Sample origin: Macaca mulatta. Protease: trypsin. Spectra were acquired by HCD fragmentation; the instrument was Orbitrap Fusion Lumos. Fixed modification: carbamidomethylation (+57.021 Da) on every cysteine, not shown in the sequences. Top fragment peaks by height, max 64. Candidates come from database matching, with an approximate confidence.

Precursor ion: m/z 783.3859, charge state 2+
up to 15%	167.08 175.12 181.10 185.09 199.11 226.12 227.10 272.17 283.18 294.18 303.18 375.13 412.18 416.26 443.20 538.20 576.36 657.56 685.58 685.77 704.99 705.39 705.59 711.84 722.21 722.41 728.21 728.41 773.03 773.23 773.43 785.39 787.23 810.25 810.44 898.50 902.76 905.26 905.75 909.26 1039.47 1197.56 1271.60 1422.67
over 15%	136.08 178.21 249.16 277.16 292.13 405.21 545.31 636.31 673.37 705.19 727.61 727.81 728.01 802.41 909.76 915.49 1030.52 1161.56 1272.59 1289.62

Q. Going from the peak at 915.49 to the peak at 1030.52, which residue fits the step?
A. The residue matching the gap of 115.03 is aspartate (D), residue mass 115.03.

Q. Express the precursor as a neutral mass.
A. Result 1564.757 Da; calc: (m/z − 1.00728) × 2.

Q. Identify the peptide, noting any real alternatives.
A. IYQMDIEQELQR
P(correct): 99%

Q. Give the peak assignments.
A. 175.12 y1 +R | 303.18 y2 +Q | 416.26 y3 +L | 545.31 y4 +E | 673.37 y5 +Q | 802.41 y6 +E | 915.49 y7 +I | 1030.52 y8 +D | 1161.56 y9 +M | 1289.62 y10 +Q | 277.16 b2 +IY | 405.21 b3 +Q | 1271.60 y10-H2O | 1272.59 y10-NH3 | 636.31 y10-H2O++ | 249.16 a2 | 292.13 internal YQ | 375.13 internal QMD | 538.20 internal YQMD | 136.08 immonium Y

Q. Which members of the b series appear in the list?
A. b2 and b3.

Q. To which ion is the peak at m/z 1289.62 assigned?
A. That peak, m/z 1289.62, is y10: the last 10 residues (QMDIEQELQR), charge 1+.